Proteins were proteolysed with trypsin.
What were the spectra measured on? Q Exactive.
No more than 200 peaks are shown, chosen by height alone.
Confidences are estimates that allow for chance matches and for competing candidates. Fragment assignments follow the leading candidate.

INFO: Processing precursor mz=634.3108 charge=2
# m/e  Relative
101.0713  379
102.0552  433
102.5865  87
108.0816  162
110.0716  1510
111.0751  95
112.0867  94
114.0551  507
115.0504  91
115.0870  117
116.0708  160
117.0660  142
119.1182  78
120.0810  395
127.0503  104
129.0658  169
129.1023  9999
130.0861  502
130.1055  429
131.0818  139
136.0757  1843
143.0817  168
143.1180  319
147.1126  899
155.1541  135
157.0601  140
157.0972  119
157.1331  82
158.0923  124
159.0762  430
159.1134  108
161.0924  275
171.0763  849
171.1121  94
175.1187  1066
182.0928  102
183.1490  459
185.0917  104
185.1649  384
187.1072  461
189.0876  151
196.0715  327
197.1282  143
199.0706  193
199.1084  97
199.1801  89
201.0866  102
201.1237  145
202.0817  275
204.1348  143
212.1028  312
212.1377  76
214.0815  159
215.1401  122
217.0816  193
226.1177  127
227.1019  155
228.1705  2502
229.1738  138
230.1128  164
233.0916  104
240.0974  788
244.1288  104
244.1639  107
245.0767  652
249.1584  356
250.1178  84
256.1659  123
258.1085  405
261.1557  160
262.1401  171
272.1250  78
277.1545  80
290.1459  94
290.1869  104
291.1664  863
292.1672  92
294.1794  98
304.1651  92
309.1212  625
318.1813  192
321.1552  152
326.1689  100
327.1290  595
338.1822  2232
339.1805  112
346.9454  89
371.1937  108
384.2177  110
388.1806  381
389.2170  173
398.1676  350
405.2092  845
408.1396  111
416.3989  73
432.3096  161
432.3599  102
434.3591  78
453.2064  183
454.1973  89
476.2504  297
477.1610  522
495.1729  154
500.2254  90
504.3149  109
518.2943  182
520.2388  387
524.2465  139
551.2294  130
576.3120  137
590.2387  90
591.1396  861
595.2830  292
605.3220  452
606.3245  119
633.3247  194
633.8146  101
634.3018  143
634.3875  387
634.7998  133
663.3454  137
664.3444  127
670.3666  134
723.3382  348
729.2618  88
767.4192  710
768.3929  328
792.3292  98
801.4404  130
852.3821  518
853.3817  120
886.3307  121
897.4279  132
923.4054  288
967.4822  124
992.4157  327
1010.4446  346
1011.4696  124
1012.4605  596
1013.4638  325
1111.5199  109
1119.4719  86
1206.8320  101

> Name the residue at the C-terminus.
K, that is, lysine.

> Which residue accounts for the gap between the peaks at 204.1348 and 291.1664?
Here the gap is 87.0316, a match for serine (S) with its residue mass of 87.0320.

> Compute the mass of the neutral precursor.
1266.607 Da [(m/z − 1.00728) × 2].

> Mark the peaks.
147.1126 is y1; 204.1348 is y2; 291.1664 is y3; 405.2092 is y4; 518.2943 is y5; 605.3220 is y6; 768.3929 is y7; 897.4279 is y8; 1012.4605 is y9; 1111.5199 is y10; 157.0972 is b1; 256.1659 is b2; 371.1937 is b3; 130.0861 is y1-NH3; 187.1072 is y2-NH3; 388.1806 is y4-NH3; 129.1023 is a1; 228.1705 is a2; 201.1237 is internal SL; 202.0817 is internal NS; 217.0816 is internal DE-CO; 245.0767 is internal DE; 408.1396 is internal DEY; 495.1729 is internal DEYS; 102.0552 is imm(E); 136.0757 is imm(Y); 130.1055 is a1 iso1; 229.1738 is a2 iso1; 292.1672 is y3 iso1; 606.3245 is y6 iso1; 1013.4638 is y9 iso1

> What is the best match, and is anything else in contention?
(cam)-VVDEYSLNSGK (prob. 0.90)

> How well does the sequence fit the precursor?
Theoretical m/z = 634.3119, thus error = -1.7 ppm.

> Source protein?
Hexokinase-1 (Hk1, P17710), residues 784 to 794.